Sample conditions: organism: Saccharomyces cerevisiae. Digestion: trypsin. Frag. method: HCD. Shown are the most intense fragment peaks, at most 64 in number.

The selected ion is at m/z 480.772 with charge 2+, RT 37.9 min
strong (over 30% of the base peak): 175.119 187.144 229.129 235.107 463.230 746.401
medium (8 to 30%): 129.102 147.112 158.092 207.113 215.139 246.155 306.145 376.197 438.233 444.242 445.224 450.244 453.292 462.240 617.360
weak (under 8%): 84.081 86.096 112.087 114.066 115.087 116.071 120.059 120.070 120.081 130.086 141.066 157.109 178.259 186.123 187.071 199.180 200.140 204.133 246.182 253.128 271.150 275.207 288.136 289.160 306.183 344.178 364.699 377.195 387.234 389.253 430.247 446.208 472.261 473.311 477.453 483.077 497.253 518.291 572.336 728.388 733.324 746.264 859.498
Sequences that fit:
#1 TIEVENKK, probability 99%
Theoretical neutral mass: 959.5288 Da
Intensity explained: 24%
Backbone bonds with an ion: 7 of 7
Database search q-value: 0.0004
Order not shown by the fragments: none
Fragment annotation: 147.112 [y1], 275.207 [y2], 389.253 [y3], 518.291 [y4], 617.360 [y5], 746.401 [y6], 430.247 [y7^2], 215.139 [b2], 344.178 [b3], 129.102 [y1-H2O], 130.086 [y1-NH3], 728.388 [y6-H2O], 364.699 [y6-H2O^2], 187.144 [a2], 472.261 [precursor-NH3^2], 84.081 [imm. K-NH3], 86.096 [imm. L/I]